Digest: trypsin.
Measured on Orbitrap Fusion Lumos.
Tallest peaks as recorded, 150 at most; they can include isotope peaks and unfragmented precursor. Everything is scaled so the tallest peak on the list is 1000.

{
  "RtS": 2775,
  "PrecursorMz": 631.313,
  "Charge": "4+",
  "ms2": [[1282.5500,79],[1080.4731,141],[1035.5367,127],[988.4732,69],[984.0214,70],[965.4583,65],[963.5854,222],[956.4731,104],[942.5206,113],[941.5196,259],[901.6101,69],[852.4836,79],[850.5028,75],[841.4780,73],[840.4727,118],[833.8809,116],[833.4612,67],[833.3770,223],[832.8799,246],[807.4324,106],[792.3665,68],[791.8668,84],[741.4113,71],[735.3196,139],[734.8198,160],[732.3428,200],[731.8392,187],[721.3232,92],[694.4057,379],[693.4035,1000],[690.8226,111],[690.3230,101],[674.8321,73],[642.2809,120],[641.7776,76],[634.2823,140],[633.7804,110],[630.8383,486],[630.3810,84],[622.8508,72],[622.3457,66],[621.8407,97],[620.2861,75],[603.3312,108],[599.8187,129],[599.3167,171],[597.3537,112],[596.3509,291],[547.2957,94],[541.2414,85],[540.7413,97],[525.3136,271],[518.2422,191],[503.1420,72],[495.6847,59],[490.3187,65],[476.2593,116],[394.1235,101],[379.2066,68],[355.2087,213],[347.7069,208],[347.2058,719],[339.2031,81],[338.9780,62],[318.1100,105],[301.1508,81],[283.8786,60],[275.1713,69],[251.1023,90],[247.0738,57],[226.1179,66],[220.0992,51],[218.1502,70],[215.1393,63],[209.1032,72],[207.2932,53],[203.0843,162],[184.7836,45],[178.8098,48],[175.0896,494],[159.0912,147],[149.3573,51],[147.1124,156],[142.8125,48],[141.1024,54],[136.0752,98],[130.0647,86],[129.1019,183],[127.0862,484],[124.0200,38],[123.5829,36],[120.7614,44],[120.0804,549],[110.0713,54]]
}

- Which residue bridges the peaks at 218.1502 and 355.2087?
  The interval measures 137.0585 and matches histidine (H), residue mass 137.0589.

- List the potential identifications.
  AMDYDIIHAHDWLTFPAGIHAK
Conf.: 0.99

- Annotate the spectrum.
  - y1, 147.11
- y2, 218.15
- y3, 355.21
- y5, 525.31
- y6, 596.35
- y7, 693.40
- y7²⁺, 347.21
- y8, 840.47
- y9, 941.52
- b2, 203.08
- b3, 318.11
- b11, 1282.55
- b11²⁺, 641.78
- b12²⁺, 734.82
- y1-H2O, 129.10
- b14-H2O²⁺, 832.88
- a2, 175.09
- HA internal, 209.10
- LT internal, 215.14
- PAG internal, 226.12
- MD internal, 247.07
- PAGI internal, 339.20
- AGIH internal, 379.21
- DYD internal, 394.12
- PAGIH internal, 476.26
- PAGIHA internal, 547.30
- imm(H), 110.07
- imm(F), 120.08
- imm(Y), 136.08
- imm(W), 159.09
- y7²⁺ isotope, 347.71
- y6 isotope, 597.35
- b11²⁺ isotope, 642.28
- y7 isotope, 694.41
- b12²⁺ isotope, 735.32
- b14-H2O²⁺ isotope, 833.38
- b14-H2O²⁺ 2nd isotope, 833.88
- y8 isotope, 841.48
- y9 isotope, 942.52